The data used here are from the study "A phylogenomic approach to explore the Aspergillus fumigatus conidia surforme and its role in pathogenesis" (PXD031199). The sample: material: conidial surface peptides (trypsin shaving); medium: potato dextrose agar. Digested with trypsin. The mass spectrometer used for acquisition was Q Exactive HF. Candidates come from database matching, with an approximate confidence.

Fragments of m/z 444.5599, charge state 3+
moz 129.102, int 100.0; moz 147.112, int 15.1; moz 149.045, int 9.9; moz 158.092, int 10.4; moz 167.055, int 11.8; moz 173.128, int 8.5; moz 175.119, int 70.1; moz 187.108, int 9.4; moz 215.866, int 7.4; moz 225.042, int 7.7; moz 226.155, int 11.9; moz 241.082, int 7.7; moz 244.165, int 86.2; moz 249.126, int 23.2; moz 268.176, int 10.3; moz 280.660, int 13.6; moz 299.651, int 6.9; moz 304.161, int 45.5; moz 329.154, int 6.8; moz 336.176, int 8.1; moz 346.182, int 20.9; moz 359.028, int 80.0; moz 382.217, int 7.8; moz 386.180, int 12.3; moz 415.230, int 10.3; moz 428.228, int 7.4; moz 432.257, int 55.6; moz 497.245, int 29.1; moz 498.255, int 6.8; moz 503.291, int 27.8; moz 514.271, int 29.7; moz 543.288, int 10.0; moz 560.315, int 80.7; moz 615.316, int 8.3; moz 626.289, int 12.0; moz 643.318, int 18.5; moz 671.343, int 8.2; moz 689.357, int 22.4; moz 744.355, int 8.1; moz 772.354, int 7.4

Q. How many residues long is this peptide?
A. Number of residues: 11.

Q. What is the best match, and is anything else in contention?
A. KRNDEEGAKER - 99%

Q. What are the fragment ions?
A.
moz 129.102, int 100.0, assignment n/a; moz 147.112, int 15.1, assignment n/a; moz 149.045, int 9.9, assignment n/a; moz 158.092, int 10.4, assignment y1-NH3; moz 167.055, int 11.8, assignment n/a; moz 173.128, int 8.5, assignment n/a; moz 175.119, int 70.1, assignment y1; moz 187.108, int 9.4, assignment n/a; moz 215.866, int 7.4, assignment n/a; moz 225.042, int 7.7, assignment n/a; moz 226.155, int 11.9, assignment n/a; moz 241.082, int 7.7, assignment n/a; moz 244.165, int 86.2, assignment n/a; moz 249.126, int 23.2, assignment b4-NH3^2; moz 268.176, int 10.3, assignment b2-NH3; moz 280.660, int 13.6, assignment y5^2; moz 299.651, int 6.9, assignment n/a; moz 304.161, int 45.5, assignment y2; moz 329.154, int 6.8, assignment n/a; moz 336.176, int 8.1, assignment y6-H2O^2; moz 346.182, int 20.9, assignment n/a; moz 359.028, int 80.0, assignment n/a; moz 382.217, int 7.8, assignment b3-NH3; moz 386.180, int 12.3, assignment RND internal; moz 415.230, int 10.3, assignment y3-NH3; moz 428.228, int 7.4, assignment n/a; moz 432.257, int 55.6, assignment y3; moz 497.245, int 29.1, assignment b4-NH3; moz 498.255, int 6.8, assignment n/a; moz 503.291, int 27.8, assignment y4; moz 514.271, int 29.7, assignment b4; moz 543.288, int 10.0, assignment y5-NH3; moz 560.315, int 80.7, assignment y5; moz 615.316, int 8.3, assignment a5; moz 626.289, int 12.0, assignment b5-NH3; moz 643.318, int 18.5, assignment b5; moz 671.343, int 8.2, assignment y6-H2O; moz 689.357, int 22.4, assignment y6; moz 744.355, int 8.1, assignment n/a; moz 772.354, int 7.4, assignment b6

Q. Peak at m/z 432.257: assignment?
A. The peak at m/z 432.257 is the ion y3, which here means the last 3 residues (KER), charge 1+.

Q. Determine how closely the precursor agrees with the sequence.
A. The calculated m/z is 444.5603, so the error is -0.8 ppm.

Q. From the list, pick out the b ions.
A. b4, b5 and b6.